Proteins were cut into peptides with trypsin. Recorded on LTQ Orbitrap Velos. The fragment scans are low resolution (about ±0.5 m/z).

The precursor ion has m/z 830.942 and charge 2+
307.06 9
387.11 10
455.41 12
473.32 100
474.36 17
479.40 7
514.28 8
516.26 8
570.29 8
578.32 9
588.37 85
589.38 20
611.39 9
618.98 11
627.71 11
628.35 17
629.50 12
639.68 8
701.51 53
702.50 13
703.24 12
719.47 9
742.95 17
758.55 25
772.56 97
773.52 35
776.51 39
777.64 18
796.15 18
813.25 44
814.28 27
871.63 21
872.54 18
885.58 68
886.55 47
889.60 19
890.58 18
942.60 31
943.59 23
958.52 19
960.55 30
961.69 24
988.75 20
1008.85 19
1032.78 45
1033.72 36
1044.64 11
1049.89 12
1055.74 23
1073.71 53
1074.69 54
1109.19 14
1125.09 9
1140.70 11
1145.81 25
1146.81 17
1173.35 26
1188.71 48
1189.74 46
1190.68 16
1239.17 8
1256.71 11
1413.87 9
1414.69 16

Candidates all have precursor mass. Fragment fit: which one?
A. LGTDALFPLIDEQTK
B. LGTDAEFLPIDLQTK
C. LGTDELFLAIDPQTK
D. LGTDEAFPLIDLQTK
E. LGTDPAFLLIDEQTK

Answer: C

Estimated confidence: almost certain, 99%
What each peak is:
mz,ion
473.32,y4
588.37,y5
701.51,y6
772.56,y7
885.58,y8
1032.78,y9
1145.81,y10
516.26,b5
776.51,b7
889.60,b8
960.55,b9
1073.71,b10
1188.71,b11
1413.87,b13
455.41,y4-18
570.29,y5-18
611.39,b6-18
758.55,b7-18
871.63,b8-18
942.60,b9-18
1055.74,b10-18
387.11,y7(2+) or b4
474.36,y4 M+1
589.38,y5 M+1
702.50,y6 M+1
773.52,y7 M+1
777.64,b7 M+1
886.55,y8 M+1
943.59,b9-18 M+1
1033.72,y9 M+1
1146.81,y10 M+1